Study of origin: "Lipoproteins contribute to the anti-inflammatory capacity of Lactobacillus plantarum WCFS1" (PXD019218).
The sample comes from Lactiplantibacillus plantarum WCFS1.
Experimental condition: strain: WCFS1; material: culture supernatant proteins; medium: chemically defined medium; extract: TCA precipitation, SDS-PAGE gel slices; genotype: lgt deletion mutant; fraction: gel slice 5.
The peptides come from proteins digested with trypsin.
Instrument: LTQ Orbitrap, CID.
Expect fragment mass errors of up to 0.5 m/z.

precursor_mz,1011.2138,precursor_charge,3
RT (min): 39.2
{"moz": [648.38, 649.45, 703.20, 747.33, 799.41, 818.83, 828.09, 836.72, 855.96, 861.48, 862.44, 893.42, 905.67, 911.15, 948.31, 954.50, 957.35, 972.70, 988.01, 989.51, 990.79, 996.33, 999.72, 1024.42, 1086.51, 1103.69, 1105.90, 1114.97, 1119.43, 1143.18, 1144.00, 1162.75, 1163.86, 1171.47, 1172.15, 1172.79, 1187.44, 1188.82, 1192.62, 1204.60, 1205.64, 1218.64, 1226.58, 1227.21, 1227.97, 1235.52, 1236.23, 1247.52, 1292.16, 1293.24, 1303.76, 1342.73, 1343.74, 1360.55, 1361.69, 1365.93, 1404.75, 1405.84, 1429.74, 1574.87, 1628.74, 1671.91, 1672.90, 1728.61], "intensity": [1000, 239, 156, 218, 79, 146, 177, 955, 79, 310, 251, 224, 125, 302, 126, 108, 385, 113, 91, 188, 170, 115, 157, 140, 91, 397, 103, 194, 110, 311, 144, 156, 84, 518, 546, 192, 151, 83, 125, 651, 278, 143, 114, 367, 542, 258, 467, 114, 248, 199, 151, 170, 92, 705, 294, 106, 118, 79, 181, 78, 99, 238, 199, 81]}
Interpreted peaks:
y5 648.38
y7 861.48
y8 989.51
y9 1103.69
y10 1204.60
y11 1303.76
y12 1404.75
y14 1574.87
y15 1671.91
y15^2+ 836.72
y16^2+ 893.42
y17^2+ 957.35
y19^2+ 1114.97
y21^2+ 1171.47
y22^2+ 1235.52
y23^2+ 1292.16
y24^2+ 1365.93
y24^3+ 911.15
b7 747.33
b10 1119.43
b11 1247.52
b12 1360.55
b22^2+ 1192.62
y21-H2O^2+ 1162.75
b12-H2O 1342.73
b17-H2O^2+ 905.67
y9-NH3 or b20^2+ 1086.51
b21^2+ or y20^2+ 1143.18
b26^2+ or a13 1429.74
y5 isotope 649.45
y10 isotope 1205.64
b12-H2O isotope 1343.74
b12 isotope 1361.69
y12 isotope 1405.84
y15 isotope 1672.90
Proposed sequence: ATEFIQGGWEKLPGLTVTNQNVPFKTR, 99%
Formula: C138H215N37O40; Matched intensity: 65%; Cleavages seen: 17 of 26; Taxon: Lactiplantibacillus plantarum; Neutral mass: 3030.620 Da; Order not fixed by the main ion series: A1-E3, W9-E10, G14-L15, N21-V22, P23-R27